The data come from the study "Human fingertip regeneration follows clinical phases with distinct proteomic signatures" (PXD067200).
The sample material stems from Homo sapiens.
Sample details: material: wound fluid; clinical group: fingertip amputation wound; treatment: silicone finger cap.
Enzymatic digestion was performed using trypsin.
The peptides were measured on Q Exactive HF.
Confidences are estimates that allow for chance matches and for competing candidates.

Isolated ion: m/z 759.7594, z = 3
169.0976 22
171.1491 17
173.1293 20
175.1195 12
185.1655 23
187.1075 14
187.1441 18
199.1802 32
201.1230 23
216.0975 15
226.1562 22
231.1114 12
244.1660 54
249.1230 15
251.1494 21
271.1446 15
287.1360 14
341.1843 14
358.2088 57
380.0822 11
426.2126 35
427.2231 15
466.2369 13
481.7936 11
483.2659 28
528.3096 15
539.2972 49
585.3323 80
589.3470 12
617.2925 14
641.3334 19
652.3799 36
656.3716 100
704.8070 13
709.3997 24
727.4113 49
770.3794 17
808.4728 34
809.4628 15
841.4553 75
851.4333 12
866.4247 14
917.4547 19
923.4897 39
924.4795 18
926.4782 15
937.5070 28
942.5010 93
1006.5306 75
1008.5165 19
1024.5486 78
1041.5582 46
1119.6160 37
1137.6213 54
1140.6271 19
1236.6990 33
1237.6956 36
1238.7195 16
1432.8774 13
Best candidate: (+42.01)-VFHLLGVDTLVVTNAAGGLNPK
Chance of being right: 75%
Could also be: anything else (25%)
Precursor neutral mass: 2276.256 Da
Matched peaks:
173.1293 → internal VT-CO
201.1230 → internal VT
216.0975 → internal TN
226.1562 → y2-H2O
244.1660 → y2
251.1494 → internal HL
271.1446 → b2-H2O
287.1360 → internal TNA
341.1843 → y3-NH3
358.2088 → y3
426.2126 → b3
528.3096 → y5
539.2972 → b4
585.3323 → y6
652.3799 → b5
656.3716 → y7
709.3997 → b6
727.4113 → y8
808.4728 → b7
841.4553 → y9
923.4897 → b8
924.4795 → y10-H2O
942.5010 → y10
1006.5306 → b9-H2O
1024.5486 → b9
1041.5582 → y11
1119.6160 → b10-H2O
1137.6213 → b10
1140.6271 → y12
1236.6990 → b11
1237.6956 → b11 13C